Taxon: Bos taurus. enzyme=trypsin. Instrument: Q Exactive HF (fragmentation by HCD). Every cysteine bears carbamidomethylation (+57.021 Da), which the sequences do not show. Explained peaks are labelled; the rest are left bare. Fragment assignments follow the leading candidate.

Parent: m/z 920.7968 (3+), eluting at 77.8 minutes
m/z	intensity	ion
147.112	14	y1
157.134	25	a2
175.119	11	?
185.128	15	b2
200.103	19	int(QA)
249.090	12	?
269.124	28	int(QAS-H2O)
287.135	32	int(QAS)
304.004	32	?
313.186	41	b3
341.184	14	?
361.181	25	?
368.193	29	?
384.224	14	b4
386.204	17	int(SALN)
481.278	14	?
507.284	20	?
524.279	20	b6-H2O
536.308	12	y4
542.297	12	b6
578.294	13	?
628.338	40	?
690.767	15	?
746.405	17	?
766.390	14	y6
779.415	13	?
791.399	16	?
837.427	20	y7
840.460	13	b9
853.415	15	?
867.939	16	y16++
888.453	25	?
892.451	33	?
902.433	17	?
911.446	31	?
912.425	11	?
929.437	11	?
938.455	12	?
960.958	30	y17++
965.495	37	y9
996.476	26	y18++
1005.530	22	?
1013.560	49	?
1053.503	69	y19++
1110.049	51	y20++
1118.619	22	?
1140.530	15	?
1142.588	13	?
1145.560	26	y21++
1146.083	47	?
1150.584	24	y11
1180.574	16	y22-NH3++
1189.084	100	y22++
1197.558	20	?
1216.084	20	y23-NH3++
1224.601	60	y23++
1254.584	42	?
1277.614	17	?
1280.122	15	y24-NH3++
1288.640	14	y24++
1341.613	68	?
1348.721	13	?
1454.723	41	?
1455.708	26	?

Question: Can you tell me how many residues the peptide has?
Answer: The peptide has 26 residues.

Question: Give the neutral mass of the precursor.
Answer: Mass (neutral) 2759.369 Da, computed as (m/z − 1.00728) × 3.

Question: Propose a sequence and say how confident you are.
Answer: ALQASALNAWRGQQDNAGAATEEFIK
Est. probability: 0.99
Other candidates: -

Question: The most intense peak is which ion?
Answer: Peak at m/z 1189.084, assigned y22++: the last 22 residues (SALNAWRGQQDNAGAATEEFIK), charge 2+.

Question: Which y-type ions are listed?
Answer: y1, y4, y6, y7, y9, y11, y16, y17, y18, y19, y20, y21, y22, y23 and y24.